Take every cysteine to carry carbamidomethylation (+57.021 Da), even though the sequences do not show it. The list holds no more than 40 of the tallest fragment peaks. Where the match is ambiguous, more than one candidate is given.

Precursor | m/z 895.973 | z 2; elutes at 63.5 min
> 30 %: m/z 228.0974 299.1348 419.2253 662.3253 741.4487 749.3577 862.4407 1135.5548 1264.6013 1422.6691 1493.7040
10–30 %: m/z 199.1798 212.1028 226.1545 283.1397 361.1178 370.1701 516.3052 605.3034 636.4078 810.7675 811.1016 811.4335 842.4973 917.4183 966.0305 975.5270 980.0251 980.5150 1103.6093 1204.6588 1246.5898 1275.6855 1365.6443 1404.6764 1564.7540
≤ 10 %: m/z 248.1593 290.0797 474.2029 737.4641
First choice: LICEATNFTPKPITVS (0.90)
Cleavages seen: 7 of 15; Observed mass: 1789.931 Da; Residues the ladder does not order: C3-E4, N7-F8, P10-K11, P12-S16
Assigned peaks: y5 (516.3052), y7 (741.4487), y8 (842.4973), y10 (1103.6093), y11 (1204.6588), y12 (1275.6855), y14 (1564.7540), a2 (199.1798)

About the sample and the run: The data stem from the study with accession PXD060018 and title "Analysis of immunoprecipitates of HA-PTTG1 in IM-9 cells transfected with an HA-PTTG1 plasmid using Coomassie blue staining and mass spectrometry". The analysed material came from Homo sapiens. Peptides were generated by digestion with trypsin. Note that the data were acquired on LTQ Orbitrap with HCD fragmentation.